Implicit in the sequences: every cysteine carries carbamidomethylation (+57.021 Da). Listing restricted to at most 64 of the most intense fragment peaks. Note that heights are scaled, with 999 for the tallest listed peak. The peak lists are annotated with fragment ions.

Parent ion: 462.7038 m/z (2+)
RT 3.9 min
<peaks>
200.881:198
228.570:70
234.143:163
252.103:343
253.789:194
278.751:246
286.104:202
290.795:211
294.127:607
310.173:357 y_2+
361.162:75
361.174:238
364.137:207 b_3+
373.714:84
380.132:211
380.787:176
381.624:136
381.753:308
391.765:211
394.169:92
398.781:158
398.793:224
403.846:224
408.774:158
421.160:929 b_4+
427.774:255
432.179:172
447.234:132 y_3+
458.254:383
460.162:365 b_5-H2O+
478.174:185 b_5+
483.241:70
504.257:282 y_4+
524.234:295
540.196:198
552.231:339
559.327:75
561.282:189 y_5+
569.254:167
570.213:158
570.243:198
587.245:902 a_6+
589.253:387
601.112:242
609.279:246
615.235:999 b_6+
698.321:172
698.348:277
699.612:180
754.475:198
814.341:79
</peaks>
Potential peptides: {"MMTGGHYK": 0.90}
Modified residues: none | Calculated mass: 923.3993 Da | Error: -6.8 ppm | Explained intensity: 35% | Cleavages seen: 4 of 7 | Stretches of unproven order: M1-T3, Y7-K8

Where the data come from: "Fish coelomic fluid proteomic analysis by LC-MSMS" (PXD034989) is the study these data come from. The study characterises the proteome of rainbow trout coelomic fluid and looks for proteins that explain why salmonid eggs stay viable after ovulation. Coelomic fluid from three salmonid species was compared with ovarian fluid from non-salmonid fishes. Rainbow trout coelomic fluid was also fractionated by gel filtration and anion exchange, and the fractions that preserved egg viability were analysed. Digestion: trypsin. Source instrument: timsTOF Pro.